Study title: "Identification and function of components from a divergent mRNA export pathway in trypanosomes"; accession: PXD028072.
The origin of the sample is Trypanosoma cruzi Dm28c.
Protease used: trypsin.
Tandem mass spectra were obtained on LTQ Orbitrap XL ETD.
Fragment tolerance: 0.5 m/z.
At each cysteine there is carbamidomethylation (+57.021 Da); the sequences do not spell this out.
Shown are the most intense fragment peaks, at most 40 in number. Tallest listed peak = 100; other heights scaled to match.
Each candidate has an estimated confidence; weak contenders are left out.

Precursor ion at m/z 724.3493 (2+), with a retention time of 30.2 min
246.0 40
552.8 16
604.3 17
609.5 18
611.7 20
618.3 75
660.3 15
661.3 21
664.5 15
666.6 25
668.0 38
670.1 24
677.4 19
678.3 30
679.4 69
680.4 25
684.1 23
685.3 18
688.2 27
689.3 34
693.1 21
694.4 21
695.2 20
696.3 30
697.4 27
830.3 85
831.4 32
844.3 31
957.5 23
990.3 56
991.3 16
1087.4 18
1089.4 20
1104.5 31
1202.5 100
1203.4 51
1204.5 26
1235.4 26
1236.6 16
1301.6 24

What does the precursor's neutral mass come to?
1446.684 Da = 2 × (m/z − 1.00728).

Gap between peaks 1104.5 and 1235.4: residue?
The distance between the peaks is 130.9, which fits the residue mass of methionine (M), 131.0.

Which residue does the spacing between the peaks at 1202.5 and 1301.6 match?
The difference is 99.1, which corresponds to valine (V), residue mass 99.1.

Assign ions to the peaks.
y2 +VK = 246.0, y5 +KDD = 604.3, y7 +PE = 830.3, y8 +C = 990.3, y9 +N = 1104.5, y9++ = 552.8, y10 +M = 1235.4, y11++ +V = 668.0, b7 = 844.3, b9 +KD = 1087.4, b10 +D = 1202.5, b11 +V = 1301.6, y10++ or b5 = 618.3, y7 13C = 831.4, y8 13C = 991.3, b10 13C = 1203.4, y10 13C = 1236.6

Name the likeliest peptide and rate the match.
IVMNCPEKDDVK
How sure: 99%
Lower-ranked matches: n/a

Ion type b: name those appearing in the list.
b7, b9, b10 and b11.

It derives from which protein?
Retrotransposon hot spot (RHS) protein (TCDM_02054, V5BNA2), residues 476 to 487; the same sequence is also encoded elsewhere (other genes: 2).

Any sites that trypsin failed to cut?
The count is 1, after K8.

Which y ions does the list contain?
y2, y5, y7, y8, y9, y10 and y11.